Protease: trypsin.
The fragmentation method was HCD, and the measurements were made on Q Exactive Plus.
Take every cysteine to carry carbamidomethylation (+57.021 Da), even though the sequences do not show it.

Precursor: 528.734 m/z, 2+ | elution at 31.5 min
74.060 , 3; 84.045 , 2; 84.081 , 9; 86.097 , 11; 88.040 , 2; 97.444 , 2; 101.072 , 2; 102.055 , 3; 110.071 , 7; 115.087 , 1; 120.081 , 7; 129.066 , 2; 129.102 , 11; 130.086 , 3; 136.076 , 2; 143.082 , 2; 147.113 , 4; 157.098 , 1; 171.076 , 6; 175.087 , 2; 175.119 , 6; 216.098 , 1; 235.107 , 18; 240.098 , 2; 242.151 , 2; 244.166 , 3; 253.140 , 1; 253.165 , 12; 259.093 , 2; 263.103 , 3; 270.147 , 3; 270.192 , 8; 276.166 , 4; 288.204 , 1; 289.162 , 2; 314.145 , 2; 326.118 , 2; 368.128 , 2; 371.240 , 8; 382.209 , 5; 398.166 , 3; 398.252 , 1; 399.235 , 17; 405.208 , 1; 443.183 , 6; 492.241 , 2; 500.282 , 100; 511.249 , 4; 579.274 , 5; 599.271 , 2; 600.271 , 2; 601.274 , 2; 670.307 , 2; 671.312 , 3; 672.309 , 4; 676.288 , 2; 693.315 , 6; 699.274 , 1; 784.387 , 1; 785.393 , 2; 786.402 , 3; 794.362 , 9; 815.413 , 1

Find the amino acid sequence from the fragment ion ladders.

Since the precursor at m/z 528.734 has charge 2+, its neutral mass is 1055.453 Da.

y ladder as read from the C-terminus, with water plus a proton (19.018) as the base:
y1 175.119: +156.101 = R
y2 276.166: +101.047 = T
y3 405.208: +129.042 = E
y4 492.241: +87.033 = S
y5 579.274: +87.033 = S
y6 693.315: +114.041 = N
y7 794.362: +101.047 = T
End of the y ladder to MH+: 262.10 = a gap (could be D + F, or M + M, in either order)

Reading, N- to C-terminus: {262.10}TNSSETR (unresolved stretches are given as masses).

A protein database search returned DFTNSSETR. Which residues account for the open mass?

The gap of 262.10 is DF, calculated 262.095.
The peptide's calculated mass is 1055.452 Da.

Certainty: confident, 99%
Assigned peaks: 74.060: immonium T, 84.045: immonium E-H2O, 88.040: a1, 102.055: immonium E, 120.081: immonium F, 175.119: y1, 235.107: a2, 263.103: b2, 276.166: y2, 405.208: y3, 492.241: y4, 579.274: y5, 676.288: y6-NH3, 693.315: y6, 794.362: y7